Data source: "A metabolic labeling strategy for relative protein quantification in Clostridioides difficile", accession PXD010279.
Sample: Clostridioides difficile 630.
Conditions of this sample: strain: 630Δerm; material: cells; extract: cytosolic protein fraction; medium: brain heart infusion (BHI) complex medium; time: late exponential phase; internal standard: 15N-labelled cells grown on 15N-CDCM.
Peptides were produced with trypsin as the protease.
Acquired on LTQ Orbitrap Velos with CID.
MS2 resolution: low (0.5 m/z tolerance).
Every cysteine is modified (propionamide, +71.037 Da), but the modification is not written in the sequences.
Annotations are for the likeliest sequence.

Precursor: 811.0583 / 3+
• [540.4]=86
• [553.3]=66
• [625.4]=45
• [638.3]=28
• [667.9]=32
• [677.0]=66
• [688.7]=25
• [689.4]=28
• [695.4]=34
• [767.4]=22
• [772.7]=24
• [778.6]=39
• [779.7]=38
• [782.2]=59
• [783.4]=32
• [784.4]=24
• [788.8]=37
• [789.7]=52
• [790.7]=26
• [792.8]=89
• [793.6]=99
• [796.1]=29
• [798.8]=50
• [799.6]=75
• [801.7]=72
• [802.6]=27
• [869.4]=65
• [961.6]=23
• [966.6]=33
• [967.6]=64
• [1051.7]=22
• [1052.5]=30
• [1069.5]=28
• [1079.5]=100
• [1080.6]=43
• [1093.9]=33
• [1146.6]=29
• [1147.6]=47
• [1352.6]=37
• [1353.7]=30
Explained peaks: y6 at 638.3; y7 +G at 695.4; y9 +SS at 869.4; b8 at 966.6; b19^2 at 961.6; b21^2 +TY at 1093.9; y11^2 or b9^2 at 540.4; y14^2 or b12^2 at 677.0; b14^2 or y8 at 782.2; y11 or b9 at 1079.5; y14 or b12 at 1352.6
ID: KVYEEETSLDGTPLSSGGATYAR
P(correct): 90%
Modifications: none
Theoretical neutral mass: 2430.1551 Da
Error: -0.8 ppm
Explained intensity: 32%
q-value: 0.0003
Precursor neutral mass: 2430.153 Da
Order taken from the database: K1-S8, L9-L14, G18-A19, T20-Y21, A22-R23